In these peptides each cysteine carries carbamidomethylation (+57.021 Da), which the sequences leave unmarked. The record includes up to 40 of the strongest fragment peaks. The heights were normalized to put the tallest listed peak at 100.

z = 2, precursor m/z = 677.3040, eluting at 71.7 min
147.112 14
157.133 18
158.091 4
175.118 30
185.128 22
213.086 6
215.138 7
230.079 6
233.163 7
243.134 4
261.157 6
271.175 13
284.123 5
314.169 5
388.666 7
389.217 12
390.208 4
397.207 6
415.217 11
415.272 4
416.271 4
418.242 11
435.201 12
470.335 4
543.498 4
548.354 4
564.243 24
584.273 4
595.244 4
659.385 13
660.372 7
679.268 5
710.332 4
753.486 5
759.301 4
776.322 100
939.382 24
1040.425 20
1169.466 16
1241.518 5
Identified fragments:
* 157.133 = a(2)
* 158.091 = y(1)-17
* 175.118 = y(1)
* 185.128 = b(2)
* 213.086 = internal PD
* 314.169 = b(3)
* 388.666 = y(6)^2
* 397.207 = b(4)-18
* 415.217 = b(4)
* 435.201 = y(3)
* 564.243 = y(4)
* 679.268 = y(5)
* 759.301 = y(6)-17
* 776.322 = y(6)
* 939.382 = y(7)
* 1040.425 = y(8)
* 1169.466 = y(9)
ID: LAETYPDEMER [99%]
PTMs: none | Calculated monoisotopic mass: 1352.5918 Da | Precursor mass error: +1.2 ppm | Matched intensity: 68% | Bond coverage: 8 of 10 | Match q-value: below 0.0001 | Source protein: N-acetyltransferase domain-containing protein (B9G79_17290, A0A1Z3NCL4) | Location: 24-34 | Taxon: Bdellovibrio bacteriovorus | Precursor neutral mass: 1352.593 Da

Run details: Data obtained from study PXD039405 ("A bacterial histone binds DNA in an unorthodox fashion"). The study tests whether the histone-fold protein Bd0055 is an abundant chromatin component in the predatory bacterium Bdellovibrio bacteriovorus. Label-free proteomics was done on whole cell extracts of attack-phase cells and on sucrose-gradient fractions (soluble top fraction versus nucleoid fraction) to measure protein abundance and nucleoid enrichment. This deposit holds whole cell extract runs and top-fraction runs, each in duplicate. Sample conditions: organism: Bdellovibrio bacteriovorus; material: cells; extract: whole cell extract; method: Q Exactive, HCD, 120 min gradient. The protease here was trypsin. Fragmentation mode: HCD.